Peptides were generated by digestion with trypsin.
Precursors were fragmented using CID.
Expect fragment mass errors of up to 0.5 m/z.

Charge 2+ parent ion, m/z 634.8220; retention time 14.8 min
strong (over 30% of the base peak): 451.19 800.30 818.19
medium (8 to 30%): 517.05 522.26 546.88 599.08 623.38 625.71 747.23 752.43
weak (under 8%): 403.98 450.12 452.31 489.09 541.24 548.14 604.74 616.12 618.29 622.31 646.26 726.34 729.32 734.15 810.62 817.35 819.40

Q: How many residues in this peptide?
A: Peptide length = 8 residues.

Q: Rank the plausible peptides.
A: (+42.01)-MDDIETAK(+304.21)
Certainty: firm

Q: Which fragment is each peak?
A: b3+ (403.98), y1+ (451.19), y1+ M+1 (452.31), a4+ (489.09), b4+ (517.05), y2+ (522.26), y7++ (548.14), y3+ (623.38), prec-H2O++ (625.71), b5+ (646.26), b6+ (747.23), y4+ (752.43), b7-H2O+ (800.30), b7+ (818.19)

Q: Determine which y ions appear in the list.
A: y1, y2, y3, y4 and y7.